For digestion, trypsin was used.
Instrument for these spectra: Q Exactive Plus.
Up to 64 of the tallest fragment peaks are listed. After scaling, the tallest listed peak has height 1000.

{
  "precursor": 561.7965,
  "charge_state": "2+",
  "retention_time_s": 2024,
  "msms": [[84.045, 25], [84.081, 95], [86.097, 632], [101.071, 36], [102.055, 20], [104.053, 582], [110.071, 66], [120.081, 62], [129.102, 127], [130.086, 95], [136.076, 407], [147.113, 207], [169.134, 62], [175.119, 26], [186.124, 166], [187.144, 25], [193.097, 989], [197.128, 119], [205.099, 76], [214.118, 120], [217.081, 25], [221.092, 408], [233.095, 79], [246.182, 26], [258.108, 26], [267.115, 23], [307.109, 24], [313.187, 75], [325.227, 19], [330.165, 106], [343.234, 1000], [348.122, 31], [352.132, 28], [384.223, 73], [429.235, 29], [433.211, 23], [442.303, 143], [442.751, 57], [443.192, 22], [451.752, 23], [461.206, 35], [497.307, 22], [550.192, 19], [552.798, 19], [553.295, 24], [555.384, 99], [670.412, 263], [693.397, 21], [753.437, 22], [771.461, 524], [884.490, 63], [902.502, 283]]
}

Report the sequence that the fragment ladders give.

The neutral mass is 1121.578 Da for the 2+ precursor at m/z 561.7965.

y ladder from the C-terminus, baseline water + proton = 19.018:
y1 147.113: +128.095 = K
y2 246.182: +99.069 = V
y3 343.234: +97.052 = P
y4 442.303: +99.069 = V
y5 555.384: +113.081 = L/I
y6 670.412: +115.028 = D
y7 771.461: +101.049 = T
y8 902.502: +131.041 = M
Interval from the last y ion to the full peptide (MH+): 220.08 = possibly G + Y (order not shown)

b ladder as read from the N-terminus, with a proton (1.007) as the base:
b2 221.092: +220.085 = possibly G + Y (order not shown)
b3 352.132: +131.040 = M

Combined: [220.085]MTDLVPVK. These steps give only the mass of each gap. L = Leu or Ile.

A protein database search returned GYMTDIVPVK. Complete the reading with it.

GY accounts for the 220.085 gap (calc. 220.085).
The whole peptide comes to 1121.579 Da, against 1121.578 measured.

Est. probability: 0.99
Ion assignments: 84.08 imm. K-17 | 86.10 imm. L/I | 104.05 imm. M | 129.10 y1-18 | 130.09 y1-17 | 136.08 imm. Y | 147.11 y1 | 169.13 VP-28 internal | 193.10 a2 | 197.13 VP internal | 205.10 MT-28 internal | 217.08 TD internal | 221.09 b2 | 233.10 MT internal | 246.18 y2 | 330.17 TDI internal | 343.23 y3 | 348.12 MTD internal | 352.13 b3 | 429.24 TDIV internal | 442.30 y4 | 442.75 y8-18^2 | 451.75 y8^2 | 461.21 MTDI internal | 550.19 b5-18 | 555.38 y5 | 670.41 y6 | 771.46 y7 | 884.49 y8-18 | 902.50 y8